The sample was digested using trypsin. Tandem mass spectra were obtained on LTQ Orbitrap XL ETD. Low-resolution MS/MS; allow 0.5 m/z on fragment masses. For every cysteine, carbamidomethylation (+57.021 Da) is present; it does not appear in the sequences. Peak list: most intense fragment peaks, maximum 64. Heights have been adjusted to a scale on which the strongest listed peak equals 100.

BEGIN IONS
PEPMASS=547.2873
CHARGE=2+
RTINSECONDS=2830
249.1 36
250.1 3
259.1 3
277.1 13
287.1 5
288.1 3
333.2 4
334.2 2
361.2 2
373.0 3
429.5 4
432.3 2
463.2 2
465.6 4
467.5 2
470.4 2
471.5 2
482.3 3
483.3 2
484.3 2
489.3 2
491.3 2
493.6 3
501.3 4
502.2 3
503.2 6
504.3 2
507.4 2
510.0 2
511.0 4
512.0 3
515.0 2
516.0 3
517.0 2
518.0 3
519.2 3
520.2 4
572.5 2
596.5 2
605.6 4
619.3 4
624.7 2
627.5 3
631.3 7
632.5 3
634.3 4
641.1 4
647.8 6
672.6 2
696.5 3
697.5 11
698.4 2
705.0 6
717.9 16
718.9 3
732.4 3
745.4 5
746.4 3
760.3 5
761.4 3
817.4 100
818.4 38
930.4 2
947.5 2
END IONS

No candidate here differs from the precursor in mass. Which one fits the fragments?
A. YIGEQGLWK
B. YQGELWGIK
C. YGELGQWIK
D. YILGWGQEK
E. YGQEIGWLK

A = YIGEQGLWK. Matched fragment ions of the b and y series: 13 for A, 6 for B, 9 for C, 6 for D and 7 for E.

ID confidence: very strong
Identified fragments: 249.1 (a2); 259.1 (b2-H2O); 277.1 (b2); 333.2 (y2); 334.2 (b3); 463.2 (b4); 503.2 (y4); 504.3 (y4 isotope); 631.3 (y5); 632.5 (y5 isotope); 760.3 (y6); 817.4 (y7); 818.4 (y7 isotope); 947.5 (b8)